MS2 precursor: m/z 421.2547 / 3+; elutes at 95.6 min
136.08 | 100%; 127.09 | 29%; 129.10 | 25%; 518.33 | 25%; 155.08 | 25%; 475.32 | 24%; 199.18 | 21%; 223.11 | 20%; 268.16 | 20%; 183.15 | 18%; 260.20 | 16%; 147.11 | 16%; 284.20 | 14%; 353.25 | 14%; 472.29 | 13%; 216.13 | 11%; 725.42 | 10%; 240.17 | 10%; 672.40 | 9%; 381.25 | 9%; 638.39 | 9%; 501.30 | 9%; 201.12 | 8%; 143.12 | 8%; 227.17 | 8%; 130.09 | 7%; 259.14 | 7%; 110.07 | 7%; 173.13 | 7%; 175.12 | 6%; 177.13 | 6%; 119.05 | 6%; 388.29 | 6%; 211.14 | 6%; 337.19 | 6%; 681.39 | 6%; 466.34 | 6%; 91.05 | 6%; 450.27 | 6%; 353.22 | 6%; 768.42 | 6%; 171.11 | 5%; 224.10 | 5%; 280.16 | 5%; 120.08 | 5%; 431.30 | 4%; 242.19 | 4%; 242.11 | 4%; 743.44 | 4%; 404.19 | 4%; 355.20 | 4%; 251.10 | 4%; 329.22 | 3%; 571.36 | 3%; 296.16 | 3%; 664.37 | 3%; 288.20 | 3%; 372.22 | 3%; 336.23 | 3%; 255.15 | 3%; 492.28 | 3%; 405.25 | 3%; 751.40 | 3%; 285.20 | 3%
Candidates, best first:
#1 ILGPLSYSK(+43.01)IK, probability 90%
Elemental formula: C59H100N14O16
Backbone bonds with an ion: 9 of 10
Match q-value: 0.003
From protein: Lumican (LUM, P51884)
Protein positions: 297-307
Observed mass: 1260.742 Da
Order not shown by the fragments: none
Identified fragments: {"y1-H2O": 129.10, "y1-NH3": 130.09, "immonium Y": 136.08, "y1": 147.11, "a2": 199.18, "b2": 227.17, "y2-H2O": 242.19, "y2": 260.20, "int(LGP)": 268.16, "b3": 284.20, "a4": 353.25, "int(GPLS)": 355.20, "int(SK(+43.01)I)": 372.22, "b4": 381.25, "y3": 431.30, "y4-NH3": 501.30, "y4": 518.33, "y5-NH3": 664.37, "y5": 681.39, "y6-NH3": 751.40, "y6": 768.42}

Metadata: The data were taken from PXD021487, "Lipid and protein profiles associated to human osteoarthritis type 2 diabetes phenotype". Sample: Homo sapiens. Cartilage proteins digested with trypsin; peptides trapped and separated on a PepMap C18 nano column (180 min acetonitrile gradient), Q Exactive positive mode DDA top-10; label-free quantification in Proteome Discoverer 2.2. Peptides were generated by digestion with trypsin. MS instrument: Q Exactive | fragmentation: HCD.